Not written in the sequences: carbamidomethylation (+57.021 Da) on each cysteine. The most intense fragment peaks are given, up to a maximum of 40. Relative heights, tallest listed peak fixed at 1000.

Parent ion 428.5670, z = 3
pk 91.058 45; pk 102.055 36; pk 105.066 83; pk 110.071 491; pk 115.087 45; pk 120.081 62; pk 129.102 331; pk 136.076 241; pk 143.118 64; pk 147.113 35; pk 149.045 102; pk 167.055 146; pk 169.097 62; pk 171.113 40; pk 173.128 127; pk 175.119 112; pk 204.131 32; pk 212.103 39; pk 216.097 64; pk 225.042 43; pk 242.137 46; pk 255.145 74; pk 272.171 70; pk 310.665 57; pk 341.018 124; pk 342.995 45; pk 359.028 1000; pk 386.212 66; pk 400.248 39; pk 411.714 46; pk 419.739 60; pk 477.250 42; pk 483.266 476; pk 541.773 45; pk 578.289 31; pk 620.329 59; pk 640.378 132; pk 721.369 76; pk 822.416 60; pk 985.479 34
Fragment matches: y(1) +R at 175.119, y(2) +P at 272.171, y(3) +N at 386.212, y(4) +P at 483.266, y(4)^2 at 242.137, y(5) +H at 620.329, y(5)^2 at 310.665, y(6) +T at 721.369, y(7) +T at 822.416, y(7)^2 at 411.714, y(8) +Y at 985.479, y(10)^2 +GL at 578.289, y(2)-NH3 at 255.145, b(2)-NH3 at 169.097, GL-CO internal at 143.118, GL internal at 171.113, PN internal at 212.103, imm(H) at 110.071, imm(Y) at 136.076
Peptide matches:
- KGLYTTHPNPR: 99%
Modifications: none
Calculated monoisotopic mass: 1282.6782 Da
Mass error: +0.7 ppm
Bonds covered: 9 of 10
Neutral mass: 1282.679 Da

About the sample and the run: Protease: trypsin. Acquired on Q Exactive with HCD.